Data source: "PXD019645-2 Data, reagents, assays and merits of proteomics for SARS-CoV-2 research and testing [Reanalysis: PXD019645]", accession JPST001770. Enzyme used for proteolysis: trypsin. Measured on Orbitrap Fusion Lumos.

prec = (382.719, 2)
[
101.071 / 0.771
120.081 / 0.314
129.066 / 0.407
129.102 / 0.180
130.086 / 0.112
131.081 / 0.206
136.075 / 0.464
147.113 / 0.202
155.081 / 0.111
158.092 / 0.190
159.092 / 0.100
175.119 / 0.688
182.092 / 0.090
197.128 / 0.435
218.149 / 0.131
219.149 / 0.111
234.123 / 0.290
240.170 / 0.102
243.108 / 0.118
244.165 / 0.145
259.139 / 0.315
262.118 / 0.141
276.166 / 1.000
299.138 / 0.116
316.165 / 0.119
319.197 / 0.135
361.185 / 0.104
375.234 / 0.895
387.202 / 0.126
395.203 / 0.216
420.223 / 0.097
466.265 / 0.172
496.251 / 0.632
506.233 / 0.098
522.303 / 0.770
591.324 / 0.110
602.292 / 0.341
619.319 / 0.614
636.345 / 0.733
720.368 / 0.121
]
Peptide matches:
1. QAVFTAK, very strong, 98%
Mods: none
Molecular formula: C35H57N9O10
Monoisotopic mass: 763.4228 Da
Backbone bonds with an ion: 4 of 6
Measured neutral mass: 763.423 Da
Stretches of unproven order: Q1-V3
Peak annotations: 147.113 y1, 218.149 y2, 319.197 y3, 466.265 y4, 129.102 y1-H2O, 130.086 y1-NH3, 182.092 b2-H2O, 101.071 a1, 120.081 Imm-F